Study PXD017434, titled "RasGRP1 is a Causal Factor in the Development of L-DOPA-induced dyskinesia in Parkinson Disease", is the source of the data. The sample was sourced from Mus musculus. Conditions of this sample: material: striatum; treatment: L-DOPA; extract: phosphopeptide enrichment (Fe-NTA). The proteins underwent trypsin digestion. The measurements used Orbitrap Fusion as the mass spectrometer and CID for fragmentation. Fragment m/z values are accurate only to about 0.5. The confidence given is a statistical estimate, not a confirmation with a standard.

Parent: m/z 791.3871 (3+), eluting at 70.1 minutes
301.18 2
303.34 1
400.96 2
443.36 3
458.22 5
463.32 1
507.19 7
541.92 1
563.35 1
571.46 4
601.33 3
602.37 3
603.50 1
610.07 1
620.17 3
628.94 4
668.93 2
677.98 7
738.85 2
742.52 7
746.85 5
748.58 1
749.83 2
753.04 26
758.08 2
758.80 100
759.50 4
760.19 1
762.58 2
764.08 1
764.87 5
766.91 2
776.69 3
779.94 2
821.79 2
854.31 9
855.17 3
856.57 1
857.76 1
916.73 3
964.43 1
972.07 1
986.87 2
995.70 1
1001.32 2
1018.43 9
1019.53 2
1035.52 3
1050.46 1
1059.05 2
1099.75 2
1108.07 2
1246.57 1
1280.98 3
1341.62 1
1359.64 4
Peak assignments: 1018.43 (y8); 1246.57 (y10 +LD); 1359.64 (y11 +L); 916.73 (y13++ +K[TMT6plex]D); 507.19 (b5++); 677.98 (b8++ +LLD); 1035.52 (b14++); 443.36 (b3-H3PO4); 458.22 (b5-H3PO4++); 571.46 (b7-H3PO4++); 628.94 (b8-H3PO4++); 749.83 (b10-H3PO4++); 986.87 (b14-H3PO4++); 758.80 (prec-H3PO4+++); 1019.53 (y8 iso1)
Call: [TMT6plex]-GSS[Phospho]K[TMT6plex]DLLDNQSQEEQR, 55% or [TMT6plex]-GS[Phospho]SK[TMT6plex]DLLDNQSQEEQR, 40%
Protein: Eukaryotic translation initiation factor 4 gamma 3 (Eif4g3, Q80XI3); Residues: 1149-1164; Neutral mass: 2371.139 Da